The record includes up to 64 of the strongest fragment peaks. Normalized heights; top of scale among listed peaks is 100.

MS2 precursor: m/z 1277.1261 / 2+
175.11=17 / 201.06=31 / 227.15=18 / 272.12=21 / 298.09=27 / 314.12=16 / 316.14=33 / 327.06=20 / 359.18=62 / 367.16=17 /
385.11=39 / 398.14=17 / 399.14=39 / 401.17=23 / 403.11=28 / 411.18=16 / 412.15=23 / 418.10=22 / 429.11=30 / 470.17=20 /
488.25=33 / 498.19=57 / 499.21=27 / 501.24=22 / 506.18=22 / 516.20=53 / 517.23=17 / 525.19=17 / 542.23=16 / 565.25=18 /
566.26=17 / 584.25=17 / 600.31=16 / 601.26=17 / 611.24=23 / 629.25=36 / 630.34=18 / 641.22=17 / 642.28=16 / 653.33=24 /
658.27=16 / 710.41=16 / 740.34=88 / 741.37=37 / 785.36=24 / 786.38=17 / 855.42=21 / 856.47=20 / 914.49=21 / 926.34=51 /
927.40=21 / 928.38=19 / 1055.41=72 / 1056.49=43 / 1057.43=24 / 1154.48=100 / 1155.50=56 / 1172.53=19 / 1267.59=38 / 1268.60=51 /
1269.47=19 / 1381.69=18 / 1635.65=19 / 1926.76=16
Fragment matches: 175.11: y1, 272.12: y2, 359.18: y3, 506.18: y4, 653.33: y5, 740.34: y6, 855.42: y7, 926.34: y8, 1055.41: y9, 1154.48: y10, 1267.59: y11, 201.06: b2, 316.14: b3, 429.11: b4, 516.20: b5, 629.25: b6, 298.09: b3-H2O, 411.18: b4-H2O, 412.15: b4-NH3, 498.19: b5-H2O, 611.24: b6-H2O, 1381.69: b13-H2O, 401.17: a4, 601.26: a6, 488.25: a5 or y4-H2O, 517.23: b5 13C, 630.34: b6 13C, 741.37: y6 13C, 1056.49: y9 13C, 1155.50: y10 13C
ID: VTDLSINSDNNLIVEADSFFSPR - very high
Modifications: none | Calculated mass: 2552.2395 Da | Matched intensity: 61% | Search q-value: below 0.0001 | Species: Trichodesmium erythraeum | Measured neutral mass: 2552.238 Da | Order not shown by the fragments: V1-T2, N7-L12

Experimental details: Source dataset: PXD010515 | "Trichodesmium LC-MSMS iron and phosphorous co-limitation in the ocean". The sample was prepared from Trichodesmium erythraeum IMS101. Sample details: strain: IMS101. The sample was digested using trypsin. Run on Orbitrap Fusion. Fragment m/z values are accurate only to about 0.5.